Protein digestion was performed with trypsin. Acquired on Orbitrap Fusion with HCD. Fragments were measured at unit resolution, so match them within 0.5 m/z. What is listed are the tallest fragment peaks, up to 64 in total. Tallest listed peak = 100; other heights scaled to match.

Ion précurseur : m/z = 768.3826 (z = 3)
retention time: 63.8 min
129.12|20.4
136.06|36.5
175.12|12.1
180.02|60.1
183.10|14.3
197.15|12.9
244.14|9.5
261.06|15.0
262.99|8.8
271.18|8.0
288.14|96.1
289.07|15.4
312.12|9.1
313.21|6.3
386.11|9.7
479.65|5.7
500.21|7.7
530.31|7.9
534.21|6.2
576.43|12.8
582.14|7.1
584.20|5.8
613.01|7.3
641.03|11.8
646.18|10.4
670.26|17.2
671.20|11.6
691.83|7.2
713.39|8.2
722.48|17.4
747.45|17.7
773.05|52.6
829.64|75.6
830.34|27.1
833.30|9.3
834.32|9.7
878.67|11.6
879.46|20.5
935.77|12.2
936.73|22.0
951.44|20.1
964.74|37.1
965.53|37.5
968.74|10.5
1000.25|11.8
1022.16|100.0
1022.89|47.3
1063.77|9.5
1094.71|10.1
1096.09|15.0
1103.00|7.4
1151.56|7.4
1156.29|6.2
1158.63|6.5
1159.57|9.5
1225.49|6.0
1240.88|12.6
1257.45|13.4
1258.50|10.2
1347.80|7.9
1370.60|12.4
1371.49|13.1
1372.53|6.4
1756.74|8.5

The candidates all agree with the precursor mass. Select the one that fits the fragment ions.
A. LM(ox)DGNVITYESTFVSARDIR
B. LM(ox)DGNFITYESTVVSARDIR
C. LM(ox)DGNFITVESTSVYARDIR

Choose A, LM(ox)DGNVITYESTFVSARDIR. For the b and y ions, the match counts are 16 for A, 9 for B and 10 for C.

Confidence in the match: 99%
Fragment assignments:
  136.06 immonium Y
  175.12 y1+
  261.06 b2+
  271.18 y2-NH3+
  288.14 y2+
  386.11 y3-NH3+
  530.31 b5-NH3+
  576.43 y10++
  641.03 y11++
  646.18 b6+
  713.39 y12-H2O++
  722.48 y12++
  773.05 y13++
  829.64 y14++
  879.46 y15++
  935.77 y16++
  951.44 b17++
  964.74 y17++
  1022.16 y18++
  1151.56 y10+
  1756.74 y15+